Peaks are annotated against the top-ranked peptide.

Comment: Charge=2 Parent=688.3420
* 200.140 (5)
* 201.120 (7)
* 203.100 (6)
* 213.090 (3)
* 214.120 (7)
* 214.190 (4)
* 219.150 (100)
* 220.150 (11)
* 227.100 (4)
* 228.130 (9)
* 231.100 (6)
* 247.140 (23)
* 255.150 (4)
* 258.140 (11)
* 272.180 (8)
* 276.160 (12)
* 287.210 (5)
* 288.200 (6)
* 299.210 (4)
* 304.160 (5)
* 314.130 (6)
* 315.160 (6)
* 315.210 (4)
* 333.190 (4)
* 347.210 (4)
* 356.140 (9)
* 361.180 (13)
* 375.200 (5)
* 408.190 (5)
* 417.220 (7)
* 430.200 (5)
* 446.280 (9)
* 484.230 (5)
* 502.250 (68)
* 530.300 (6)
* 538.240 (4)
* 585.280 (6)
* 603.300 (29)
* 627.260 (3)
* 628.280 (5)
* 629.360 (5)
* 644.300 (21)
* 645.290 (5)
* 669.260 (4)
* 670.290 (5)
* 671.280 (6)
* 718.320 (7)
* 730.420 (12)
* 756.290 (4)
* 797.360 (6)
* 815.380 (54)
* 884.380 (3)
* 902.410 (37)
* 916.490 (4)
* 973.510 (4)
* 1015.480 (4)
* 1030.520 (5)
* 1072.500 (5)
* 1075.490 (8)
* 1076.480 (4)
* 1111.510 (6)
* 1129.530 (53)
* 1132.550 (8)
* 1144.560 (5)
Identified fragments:
276.160,y2
502.250,y4
603.300,y5
718.320,y6
815.380,y7
408.190,y7++
902.410,y8
1015.480,y9
1072.500,y10
1129.530,y11
247.140,b2
304.160,b3
361.180,b4
258.140,y2-H2O
484.230,y4-H2O
585.280,y5-H2O
797.360,y7-H2O
884.380,y8-H2O
1111.510,y11-H2O
219.150,a2
333.190,a4
201.120,int LS
227.100,int PE
314.130,int PDT
356.140,int PEE
Candidate: FVGGLSPDTPEEK 99%
Molecular formula: C61H94N14O22 | Error: +2.0 ppm | Share of listed intensity explained: 67% | Backbone bonds with an ion: 9 of 12 | Neutral mass: 1374.669 Da | Cleavage: one end was not made by the enzyme | Order taken from the database: F1-V2, P10-E11, E12-K13

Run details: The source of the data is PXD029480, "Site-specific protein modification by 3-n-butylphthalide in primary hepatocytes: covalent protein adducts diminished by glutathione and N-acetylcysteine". This one is from Rattus norvegicus. Proteins were cut into peptides with trypsin. The spectra were recorded on Q Exactive HF-X.